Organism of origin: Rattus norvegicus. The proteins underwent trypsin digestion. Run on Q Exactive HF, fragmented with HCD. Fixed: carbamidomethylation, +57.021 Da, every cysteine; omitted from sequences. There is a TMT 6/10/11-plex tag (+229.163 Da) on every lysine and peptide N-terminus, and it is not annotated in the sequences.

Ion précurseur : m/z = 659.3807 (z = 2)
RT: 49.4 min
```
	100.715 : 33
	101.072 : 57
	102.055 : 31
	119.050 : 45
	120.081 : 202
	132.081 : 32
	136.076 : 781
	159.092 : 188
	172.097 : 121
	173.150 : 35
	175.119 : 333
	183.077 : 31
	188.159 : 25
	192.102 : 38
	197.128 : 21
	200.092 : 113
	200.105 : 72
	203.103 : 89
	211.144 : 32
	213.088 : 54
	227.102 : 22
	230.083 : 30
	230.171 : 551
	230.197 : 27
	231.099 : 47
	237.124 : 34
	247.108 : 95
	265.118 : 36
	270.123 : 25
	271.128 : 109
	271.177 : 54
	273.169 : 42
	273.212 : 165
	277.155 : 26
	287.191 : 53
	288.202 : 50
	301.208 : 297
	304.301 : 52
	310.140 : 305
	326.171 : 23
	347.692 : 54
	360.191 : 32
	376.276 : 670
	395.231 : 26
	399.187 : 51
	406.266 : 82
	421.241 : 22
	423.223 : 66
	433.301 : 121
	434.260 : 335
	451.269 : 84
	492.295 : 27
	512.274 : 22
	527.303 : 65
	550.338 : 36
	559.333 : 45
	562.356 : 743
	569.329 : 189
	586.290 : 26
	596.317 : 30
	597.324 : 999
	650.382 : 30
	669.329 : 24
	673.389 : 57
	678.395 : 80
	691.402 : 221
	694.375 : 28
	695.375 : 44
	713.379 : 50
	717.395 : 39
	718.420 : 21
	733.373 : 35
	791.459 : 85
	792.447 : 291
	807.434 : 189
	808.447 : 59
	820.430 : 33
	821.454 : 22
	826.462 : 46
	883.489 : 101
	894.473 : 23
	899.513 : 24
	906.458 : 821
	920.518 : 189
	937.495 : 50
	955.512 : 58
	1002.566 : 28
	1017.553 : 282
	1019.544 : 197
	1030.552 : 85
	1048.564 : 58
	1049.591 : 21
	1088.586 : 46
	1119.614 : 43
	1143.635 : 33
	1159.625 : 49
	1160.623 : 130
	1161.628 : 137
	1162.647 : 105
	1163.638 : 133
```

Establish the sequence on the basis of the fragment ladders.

The precursor at m/z 659.3807 with charge 2+ has a neutral mass of 1316.747 Da.

Here is the y series, read from the C-terminus and starting from water plus a proton (19.018):
y1 175.119: +156.101 = R
y2 288.202: +113.083 = L/I
y4 492.295: +204.093 = perhaps F + G (order unknown)
y6 791.459: +299.164 = perhaps L/I + W (order unknown)
y8 1017.553: +226.094 = perhaps E + P (order unknown)
Spacing between the final y ion and MH+: 300.20 = A with the terminal +229.16

The b series is read from the N-terminus and starts from a proton (1.007):
b1 301.208: +300.201 = A with the terminal +229.16
b3 527.303: +226.095 = perhaps E + P (order unknown)
b4 713.379: +186.076 = W
b5 826.462: +113.083 = L/I
b6 883.489: +57.027 = G
b7 1030.552: +147.063 = F
b8 1143.635: +113.083 = L/I
What remains between the final b ion and the whole peptide (MH+, less water)? 156.11 = R

Partial sequence: A[gap 226.095]WLGFLR. I and L are not distinguished.

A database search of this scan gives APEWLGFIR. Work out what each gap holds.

The gap of 226.095 is PE, calculated 226.095.
The whole peptide comes to 1316.744 Da, against 1316.747 measured.

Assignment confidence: confident
Fragment ions: 102.055 -> imm E; 120.081 -> imm F; 159.092 -> imm W; 175.119 -> y1; 230.171 -> tag ion; 271.177 -> y2-NH3; 273.212 -> a1; 288.202 -> y2; 301.208 -> b1; 492.295 -> y4; 527.303 -> b3; 650.382 -> prec-H2O++; 695.375 -> b4-H2O; 713.379 -> b4; 791.459 -> y6; 808.447 -> b5-H2O; 826.462 -> b5; 883.489 -> b6; 1002.566 -> a7; 1017.553 -> y8; 1030.552 -> b7; 1143.635 -> b8